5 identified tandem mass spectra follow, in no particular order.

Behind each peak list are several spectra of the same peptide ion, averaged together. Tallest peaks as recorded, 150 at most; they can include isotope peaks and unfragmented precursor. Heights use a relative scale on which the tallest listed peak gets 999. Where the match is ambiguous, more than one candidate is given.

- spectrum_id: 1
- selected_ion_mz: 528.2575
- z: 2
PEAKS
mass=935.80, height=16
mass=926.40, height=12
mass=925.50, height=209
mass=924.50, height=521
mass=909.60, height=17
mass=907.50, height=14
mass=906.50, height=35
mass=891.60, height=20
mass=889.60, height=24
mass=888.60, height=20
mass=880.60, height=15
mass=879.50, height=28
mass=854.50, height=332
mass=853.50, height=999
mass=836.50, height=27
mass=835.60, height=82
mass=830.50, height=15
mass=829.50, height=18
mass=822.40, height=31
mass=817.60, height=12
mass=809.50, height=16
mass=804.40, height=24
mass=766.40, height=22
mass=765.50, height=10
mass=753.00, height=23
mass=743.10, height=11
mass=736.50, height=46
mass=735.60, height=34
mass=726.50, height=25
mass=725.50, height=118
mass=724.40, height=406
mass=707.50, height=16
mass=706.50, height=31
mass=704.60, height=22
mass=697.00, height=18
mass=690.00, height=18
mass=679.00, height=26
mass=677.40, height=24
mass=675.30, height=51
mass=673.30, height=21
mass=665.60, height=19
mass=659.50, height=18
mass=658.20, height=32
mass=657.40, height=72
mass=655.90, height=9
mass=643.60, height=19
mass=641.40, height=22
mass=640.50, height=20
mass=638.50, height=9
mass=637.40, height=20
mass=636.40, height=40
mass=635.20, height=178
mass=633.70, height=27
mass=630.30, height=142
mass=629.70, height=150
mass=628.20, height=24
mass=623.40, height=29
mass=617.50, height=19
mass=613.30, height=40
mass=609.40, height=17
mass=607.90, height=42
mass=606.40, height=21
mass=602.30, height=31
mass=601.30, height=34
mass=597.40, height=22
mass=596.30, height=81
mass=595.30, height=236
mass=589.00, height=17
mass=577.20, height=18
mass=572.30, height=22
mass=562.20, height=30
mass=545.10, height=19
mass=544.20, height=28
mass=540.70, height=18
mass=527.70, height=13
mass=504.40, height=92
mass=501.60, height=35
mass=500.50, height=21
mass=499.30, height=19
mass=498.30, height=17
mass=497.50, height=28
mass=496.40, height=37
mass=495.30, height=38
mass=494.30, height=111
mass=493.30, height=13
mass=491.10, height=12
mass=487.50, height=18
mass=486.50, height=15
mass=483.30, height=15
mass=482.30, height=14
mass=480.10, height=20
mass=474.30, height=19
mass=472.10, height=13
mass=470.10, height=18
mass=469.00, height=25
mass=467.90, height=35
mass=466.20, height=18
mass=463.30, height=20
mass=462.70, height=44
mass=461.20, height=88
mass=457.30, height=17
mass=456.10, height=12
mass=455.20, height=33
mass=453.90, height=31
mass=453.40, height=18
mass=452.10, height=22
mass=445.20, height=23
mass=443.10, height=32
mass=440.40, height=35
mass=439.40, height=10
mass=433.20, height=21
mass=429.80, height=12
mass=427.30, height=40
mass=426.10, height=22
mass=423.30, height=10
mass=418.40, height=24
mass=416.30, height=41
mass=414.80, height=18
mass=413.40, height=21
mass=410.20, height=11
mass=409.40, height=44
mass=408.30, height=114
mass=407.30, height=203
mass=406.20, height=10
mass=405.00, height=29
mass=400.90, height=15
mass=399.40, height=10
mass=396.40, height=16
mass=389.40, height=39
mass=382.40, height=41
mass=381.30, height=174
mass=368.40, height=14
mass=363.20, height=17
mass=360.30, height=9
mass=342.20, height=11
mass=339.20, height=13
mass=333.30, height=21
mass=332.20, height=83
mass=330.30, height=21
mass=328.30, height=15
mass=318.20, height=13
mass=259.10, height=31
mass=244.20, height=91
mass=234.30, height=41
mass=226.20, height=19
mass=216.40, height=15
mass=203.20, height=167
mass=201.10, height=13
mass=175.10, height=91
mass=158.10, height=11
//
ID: MAEETIFSK [99%]
Fragment matches: 175.10 is a2 | 203.20 is b2 | 234.30 is y2 | 332.20 is b3 | 381.30 is y3 | 382.40 is y3 isotope | 443.10 is b4-H2O | 461.20 is b4 | 494.30 is y4 | 495.30 is y4 isotope | 544.20 is b5-H2O | 562.20 is b5 | 595.30 is y5 | 596.30 is y5 isotope | 657.40 is b6-H2O | 675.30 is b6 | 706.50 is y6-H2O | 707.50 is y6-H2O isotope | 724.40 is y6 | 725.50 is y6 isotope | 804.40 is b7-H2O | 822.40 is b7 | 853.50 is y7 | 854.50 is y7 isotope | 906.50 is y8-H2O | 924.50 is y8 | 925.50 is y8 isotope

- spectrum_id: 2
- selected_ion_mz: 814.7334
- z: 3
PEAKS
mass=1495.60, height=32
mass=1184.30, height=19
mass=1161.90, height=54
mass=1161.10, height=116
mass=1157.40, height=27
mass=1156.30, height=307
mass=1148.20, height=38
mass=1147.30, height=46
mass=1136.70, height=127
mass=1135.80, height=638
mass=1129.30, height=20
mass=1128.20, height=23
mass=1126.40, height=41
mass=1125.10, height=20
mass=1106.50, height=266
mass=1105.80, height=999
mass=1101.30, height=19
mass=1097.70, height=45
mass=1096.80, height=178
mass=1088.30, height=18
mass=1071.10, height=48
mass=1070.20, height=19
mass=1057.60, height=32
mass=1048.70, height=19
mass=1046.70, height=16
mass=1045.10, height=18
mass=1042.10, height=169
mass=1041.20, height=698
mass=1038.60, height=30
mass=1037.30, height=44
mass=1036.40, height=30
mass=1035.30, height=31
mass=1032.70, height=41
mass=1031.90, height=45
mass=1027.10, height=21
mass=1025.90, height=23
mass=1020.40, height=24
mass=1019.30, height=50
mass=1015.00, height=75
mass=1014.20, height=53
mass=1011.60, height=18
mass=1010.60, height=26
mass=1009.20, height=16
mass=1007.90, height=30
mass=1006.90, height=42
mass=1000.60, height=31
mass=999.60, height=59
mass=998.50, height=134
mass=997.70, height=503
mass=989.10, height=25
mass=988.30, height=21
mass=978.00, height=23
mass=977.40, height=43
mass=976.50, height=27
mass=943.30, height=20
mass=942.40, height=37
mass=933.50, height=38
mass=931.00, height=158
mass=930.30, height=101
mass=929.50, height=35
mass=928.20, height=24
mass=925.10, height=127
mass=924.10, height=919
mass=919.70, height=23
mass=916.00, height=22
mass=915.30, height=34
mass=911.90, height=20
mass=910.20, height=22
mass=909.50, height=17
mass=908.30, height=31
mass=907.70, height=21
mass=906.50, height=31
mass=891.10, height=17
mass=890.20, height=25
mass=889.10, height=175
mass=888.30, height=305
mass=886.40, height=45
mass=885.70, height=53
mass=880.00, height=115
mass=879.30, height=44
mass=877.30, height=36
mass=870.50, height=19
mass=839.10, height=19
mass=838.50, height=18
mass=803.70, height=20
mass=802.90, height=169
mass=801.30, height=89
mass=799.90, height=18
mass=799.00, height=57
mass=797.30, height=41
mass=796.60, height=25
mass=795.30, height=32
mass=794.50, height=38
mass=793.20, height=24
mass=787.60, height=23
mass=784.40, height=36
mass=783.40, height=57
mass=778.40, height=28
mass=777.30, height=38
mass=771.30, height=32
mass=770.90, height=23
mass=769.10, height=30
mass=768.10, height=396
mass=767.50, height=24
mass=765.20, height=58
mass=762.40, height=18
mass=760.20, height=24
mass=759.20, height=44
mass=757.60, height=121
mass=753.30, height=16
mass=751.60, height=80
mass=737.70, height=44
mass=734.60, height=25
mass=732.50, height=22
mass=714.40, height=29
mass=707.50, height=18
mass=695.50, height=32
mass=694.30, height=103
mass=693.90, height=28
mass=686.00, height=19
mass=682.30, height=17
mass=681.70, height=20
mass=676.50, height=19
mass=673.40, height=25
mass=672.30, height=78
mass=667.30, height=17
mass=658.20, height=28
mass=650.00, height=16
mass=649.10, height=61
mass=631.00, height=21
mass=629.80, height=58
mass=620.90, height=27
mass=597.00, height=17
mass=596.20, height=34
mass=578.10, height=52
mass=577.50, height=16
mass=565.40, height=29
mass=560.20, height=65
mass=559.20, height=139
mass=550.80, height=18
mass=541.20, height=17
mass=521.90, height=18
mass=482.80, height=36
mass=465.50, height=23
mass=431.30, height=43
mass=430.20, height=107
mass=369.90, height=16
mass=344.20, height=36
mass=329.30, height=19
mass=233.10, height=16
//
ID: MTESFAQLFEESLKEIETRPG [99%]
Fragment matches: 430.20 is y4 | 431.30 is y4 isotope | 559.20 is y5 | 560.20 is y5 isotope | 596.20 is b5 | 629.80 is y11^2 | 672.30 is y6 | 673.40 is y6 isotope | 694.30 is y12^2 | 757.60 is b13^2 or b19^3 | 768.10 is y13^2 | 801.30 is y7 | 888.30 is y15^2 | 908.30 is b8 | 924.10 is y16^2 | 929.50 is y8 | 997.70 is y17^2 | 1041.20 is y18^2 | 1096.80 is y19-H2O^2 or y19-NH3^2 | 1105.80 is y19^2 | 1135.80 is b19^2 | 1156.30 is y20^2

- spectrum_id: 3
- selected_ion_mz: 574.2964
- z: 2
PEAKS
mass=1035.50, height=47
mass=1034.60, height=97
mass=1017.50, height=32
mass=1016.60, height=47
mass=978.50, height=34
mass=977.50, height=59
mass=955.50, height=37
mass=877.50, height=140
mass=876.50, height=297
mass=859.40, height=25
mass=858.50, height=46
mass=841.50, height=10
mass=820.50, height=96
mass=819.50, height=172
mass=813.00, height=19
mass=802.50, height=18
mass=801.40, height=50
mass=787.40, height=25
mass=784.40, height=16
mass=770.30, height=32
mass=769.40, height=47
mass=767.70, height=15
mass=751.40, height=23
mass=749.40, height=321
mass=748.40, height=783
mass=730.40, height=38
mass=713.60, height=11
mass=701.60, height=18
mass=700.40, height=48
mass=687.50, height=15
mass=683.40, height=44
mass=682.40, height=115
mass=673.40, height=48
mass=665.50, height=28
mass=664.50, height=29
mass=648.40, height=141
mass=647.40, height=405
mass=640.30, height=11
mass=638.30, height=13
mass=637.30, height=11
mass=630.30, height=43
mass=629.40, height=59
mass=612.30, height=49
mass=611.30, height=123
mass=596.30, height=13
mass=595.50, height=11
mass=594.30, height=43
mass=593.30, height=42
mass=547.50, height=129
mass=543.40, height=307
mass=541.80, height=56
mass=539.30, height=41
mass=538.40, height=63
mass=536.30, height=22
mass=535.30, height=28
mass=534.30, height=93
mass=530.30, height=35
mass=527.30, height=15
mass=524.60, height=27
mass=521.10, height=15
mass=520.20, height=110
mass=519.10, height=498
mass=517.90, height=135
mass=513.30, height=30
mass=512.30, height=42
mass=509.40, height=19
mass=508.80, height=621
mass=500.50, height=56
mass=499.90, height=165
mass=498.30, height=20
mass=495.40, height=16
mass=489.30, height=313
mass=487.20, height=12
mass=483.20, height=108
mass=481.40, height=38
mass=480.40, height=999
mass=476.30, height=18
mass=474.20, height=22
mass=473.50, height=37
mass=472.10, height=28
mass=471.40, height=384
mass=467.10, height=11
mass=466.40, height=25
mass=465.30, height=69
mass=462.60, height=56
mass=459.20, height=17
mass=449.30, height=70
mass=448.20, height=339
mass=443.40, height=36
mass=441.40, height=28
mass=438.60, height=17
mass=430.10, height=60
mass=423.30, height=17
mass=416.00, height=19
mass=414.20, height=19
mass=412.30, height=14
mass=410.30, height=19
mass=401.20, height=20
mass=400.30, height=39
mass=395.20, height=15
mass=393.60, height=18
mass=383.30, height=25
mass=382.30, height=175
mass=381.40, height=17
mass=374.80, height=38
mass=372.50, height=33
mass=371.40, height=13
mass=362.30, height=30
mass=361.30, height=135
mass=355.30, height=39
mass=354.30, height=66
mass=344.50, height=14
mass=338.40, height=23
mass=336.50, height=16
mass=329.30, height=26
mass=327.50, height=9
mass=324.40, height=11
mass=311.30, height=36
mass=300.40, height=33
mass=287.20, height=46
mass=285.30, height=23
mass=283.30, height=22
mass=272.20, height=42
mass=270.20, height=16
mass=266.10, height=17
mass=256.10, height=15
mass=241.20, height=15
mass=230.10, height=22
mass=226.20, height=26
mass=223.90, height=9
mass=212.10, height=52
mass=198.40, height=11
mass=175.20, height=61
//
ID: IGTGATQASWR [99%]
Fragment matches: 175.20 is y1 | 272.20 is b3 | 311.30 is b4-H2O | 329.30 is b4 | 361.30 is y2 | 362.30 is y2 isotope | 382.30 is b5-H2O | 383.30 is b5-H2O isotope | 400.30 is b5 | 448.20 is y3 | 449.30 is y3 isotope | 489.30 is y9^2 | 517.90 is y10^2 | 611.30 is b7-H2O | 647.40 is y5 | 648.40 is y5 isotope | 682.40 is b8-H2O | 700.40 is b8 | 701.60 is b8 isotope | 730.40 is y6-H2O | 748.40 is y6 | 749.40 is y6 isotope | 769.40 is b9-H2O | 787.40 is b9 | 819.50 is y7 | 820.50 is y7 isotope | 858.50 is y8-H2O | 876.50 is y8 | 877.50 is y8 isotope | 955.50 is b10-H2O | 977.50 is y9 | 978.50 is y9 isotope | 1016.60 is y10-H2O | 1034.60 is y10 | 1035.50 is y10 isotope

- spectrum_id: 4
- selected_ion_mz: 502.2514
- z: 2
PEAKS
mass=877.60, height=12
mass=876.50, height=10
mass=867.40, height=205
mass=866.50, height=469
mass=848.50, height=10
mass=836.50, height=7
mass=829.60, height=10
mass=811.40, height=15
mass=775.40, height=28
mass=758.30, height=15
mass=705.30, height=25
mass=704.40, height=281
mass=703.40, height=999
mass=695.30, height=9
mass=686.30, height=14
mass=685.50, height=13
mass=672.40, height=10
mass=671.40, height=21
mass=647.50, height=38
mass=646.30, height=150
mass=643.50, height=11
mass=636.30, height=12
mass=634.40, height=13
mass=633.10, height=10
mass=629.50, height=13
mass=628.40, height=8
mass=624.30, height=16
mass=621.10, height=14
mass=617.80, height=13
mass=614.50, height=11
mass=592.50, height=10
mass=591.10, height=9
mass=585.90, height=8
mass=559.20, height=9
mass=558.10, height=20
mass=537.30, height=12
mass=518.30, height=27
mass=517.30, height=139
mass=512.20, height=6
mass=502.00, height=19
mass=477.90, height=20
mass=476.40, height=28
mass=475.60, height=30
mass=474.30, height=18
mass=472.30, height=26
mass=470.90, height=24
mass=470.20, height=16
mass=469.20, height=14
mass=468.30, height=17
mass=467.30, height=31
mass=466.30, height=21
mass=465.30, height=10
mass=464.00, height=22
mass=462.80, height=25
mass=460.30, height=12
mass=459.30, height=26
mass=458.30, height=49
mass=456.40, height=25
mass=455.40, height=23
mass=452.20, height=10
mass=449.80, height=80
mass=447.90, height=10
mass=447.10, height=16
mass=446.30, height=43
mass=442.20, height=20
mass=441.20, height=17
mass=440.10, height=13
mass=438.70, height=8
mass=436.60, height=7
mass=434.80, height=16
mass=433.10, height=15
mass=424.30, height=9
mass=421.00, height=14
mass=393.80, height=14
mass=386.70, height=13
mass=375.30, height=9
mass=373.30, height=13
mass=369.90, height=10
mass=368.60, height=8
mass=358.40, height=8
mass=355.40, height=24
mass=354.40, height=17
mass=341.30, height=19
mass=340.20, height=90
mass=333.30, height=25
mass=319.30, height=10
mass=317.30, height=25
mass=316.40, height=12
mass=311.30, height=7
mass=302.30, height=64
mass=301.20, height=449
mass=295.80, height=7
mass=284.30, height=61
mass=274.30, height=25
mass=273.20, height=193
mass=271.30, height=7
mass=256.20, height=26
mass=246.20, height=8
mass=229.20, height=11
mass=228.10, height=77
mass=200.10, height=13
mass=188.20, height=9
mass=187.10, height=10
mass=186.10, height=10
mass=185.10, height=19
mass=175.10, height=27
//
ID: HYGEALSAR [99%]
Fragment matches: 175.10 is y1 | 228.10 is y2-H2O | 273.20 is a2 | 301.20 is b2 | 333.30 is y3 | 340.20 is b3-H2O | 446.30 is y4 | 447.10 is y4 isotope | 517.30 is y5 | 518.30 is y5 isotope | 646.30 is y6 | 671.40 is b6 | 672.40 is b6 isotope | 703.40 is y7 | 704.40 is y7 isotope | 866.50 is y8 | 867.40 is y8 isotope

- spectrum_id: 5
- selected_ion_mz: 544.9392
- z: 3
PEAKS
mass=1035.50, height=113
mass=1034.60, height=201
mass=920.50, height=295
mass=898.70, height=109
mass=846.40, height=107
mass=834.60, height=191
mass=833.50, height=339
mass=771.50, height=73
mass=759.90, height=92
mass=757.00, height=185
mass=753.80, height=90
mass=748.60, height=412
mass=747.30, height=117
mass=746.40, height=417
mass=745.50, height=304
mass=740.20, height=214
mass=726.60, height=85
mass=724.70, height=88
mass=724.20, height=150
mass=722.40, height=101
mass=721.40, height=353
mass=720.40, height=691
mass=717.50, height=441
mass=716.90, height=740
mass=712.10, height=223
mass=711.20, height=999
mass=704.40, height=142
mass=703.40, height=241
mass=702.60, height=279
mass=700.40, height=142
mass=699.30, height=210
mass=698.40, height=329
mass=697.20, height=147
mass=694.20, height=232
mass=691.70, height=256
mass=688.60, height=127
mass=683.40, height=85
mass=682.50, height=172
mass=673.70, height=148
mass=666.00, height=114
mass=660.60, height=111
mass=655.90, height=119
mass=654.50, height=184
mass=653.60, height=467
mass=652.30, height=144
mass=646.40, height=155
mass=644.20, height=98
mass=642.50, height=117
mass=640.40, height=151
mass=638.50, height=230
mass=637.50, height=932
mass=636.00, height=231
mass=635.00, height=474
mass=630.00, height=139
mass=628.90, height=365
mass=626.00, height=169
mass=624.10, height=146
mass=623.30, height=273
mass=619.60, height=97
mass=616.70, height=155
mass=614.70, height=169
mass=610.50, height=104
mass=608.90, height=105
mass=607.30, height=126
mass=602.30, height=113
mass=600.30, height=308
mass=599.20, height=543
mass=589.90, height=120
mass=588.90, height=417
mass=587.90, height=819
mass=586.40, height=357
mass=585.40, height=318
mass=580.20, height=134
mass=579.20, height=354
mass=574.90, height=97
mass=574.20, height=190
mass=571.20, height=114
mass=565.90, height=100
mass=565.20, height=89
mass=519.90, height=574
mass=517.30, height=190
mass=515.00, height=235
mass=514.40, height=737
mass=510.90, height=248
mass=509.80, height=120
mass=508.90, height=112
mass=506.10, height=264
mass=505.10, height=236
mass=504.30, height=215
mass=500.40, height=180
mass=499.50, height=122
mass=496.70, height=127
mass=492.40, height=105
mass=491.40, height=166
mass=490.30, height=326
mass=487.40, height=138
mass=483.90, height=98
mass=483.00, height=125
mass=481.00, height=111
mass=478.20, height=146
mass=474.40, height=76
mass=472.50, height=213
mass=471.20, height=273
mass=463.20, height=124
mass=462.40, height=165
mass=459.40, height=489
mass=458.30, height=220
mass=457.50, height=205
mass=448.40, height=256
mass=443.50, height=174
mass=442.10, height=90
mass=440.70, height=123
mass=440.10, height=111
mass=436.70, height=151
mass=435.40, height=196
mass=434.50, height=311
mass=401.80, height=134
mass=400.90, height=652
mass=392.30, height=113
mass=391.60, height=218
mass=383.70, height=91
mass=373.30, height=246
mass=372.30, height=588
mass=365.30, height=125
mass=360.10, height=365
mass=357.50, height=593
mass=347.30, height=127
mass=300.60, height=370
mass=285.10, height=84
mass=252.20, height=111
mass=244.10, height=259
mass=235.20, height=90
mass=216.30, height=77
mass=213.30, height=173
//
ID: HNLPHNSLNFVFHG [99%]
Fragment matches: 252.20 is b2 | 357.50 is b6^2 | 360.10 is y3 | 365.30 is b3 | 400.90 is b7^2 | 457.50 is b8^2 | 459.40 is y4 | 462.40 is b4 | 474.40 is b12^3 | 514.40 is b9^2 | 586.40 is y10^2 | 587.90 is b10^2 | 599.20 is b5 | 635.00 is y11^2 | 637.50 is b11^2 | 711.20 is b12^2 | 720.40 is y6 | 721.40 is y6 isotope | 748.60 is y13^2 | 833.50 is y7 | 834.60 is y7 isotope | 920.50 is y8 | 1034.60 is y9 | 1035.50 is y9 isotope

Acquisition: The sample was sourced from Escherichia coli. Fragmentation: CID. The fragment scans are low resolution (about ±0.5 m/z).